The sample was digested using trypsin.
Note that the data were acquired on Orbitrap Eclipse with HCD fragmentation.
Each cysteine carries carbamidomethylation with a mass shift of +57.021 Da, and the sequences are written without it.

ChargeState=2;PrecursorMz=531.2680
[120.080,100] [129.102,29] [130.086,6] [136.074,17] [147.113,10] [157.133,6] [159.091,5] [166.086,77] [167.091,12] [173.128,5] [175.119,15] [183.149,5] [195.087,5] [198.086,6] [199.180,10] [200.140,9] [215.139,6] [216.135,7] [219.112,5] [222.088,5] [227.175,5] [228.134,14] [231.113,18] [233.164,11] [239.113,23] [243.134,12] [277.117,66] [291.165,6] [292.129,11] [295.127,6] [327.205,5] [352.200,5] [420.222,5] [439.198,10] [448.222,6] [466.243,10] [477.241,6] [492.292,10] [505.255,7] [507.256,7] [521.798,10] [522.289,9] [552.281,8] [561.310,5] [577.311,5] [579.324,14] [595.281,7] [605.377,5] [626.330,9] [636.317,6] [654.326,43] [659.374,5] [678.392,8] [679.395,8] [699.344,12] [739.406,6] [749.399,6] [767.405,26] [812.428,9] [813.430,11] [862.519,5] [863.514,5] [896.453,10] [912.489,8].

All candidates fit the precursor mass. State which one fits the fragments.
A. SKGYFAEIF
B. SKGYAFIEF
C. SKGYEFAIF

SKGYAFIEF, labeled B.

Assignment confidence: high
Explained peaks: {"imm. F": 120.080, "imm. Y": 136.074, "y1": 166.086, "y1 M+1": 167.091, "int IE-CO": 215.139, "b2": 216.135, "int AF": 219.112, "int IE": 243.134, "y2-H2O": 277.117, "int GYA": 292.129, "y2": 295.127, "int KGYA": 420.222, "int GYAF": 439.198, "b5": 507.256, "y5": 626.330, "b6-H2O": 636.317, "b6": 654.326, "b7-H2O": 749.399, "b7": 767.405, "b8": 896.453}